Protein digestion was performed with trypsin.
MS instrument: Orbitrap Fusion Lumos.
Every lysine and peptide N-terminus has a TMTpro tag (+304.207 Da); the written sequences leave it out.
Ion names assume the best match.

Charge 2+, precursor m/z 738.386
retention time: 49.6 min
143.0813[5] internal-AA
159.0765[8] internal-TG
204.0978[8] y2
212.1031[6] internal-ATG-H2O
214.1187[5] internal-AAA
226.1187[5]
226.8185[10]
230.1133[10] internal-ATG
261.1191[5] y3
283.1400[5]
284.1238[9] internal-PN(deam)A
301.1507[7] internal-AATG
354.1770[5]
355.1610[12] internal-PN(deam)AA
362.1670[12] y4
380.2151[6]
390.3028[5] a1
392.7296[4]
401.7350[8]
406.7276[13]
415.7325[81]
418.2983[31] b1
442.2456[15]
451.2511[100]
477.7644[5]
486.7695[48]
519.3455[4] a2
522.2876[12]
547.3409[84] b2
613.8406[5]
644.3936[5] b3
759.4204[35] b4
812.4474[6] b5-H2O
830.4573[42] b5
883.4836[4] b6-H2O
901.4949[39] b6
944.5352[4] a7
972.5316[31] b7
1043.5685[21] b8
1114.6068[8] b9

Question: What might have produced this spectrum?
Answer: IEPN(deam)AAAAATGAN
Assignment confidence: 99%

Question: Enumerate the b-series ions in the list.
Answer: b1, b2, b3, b4, b5, b6, b7, b8 and b9.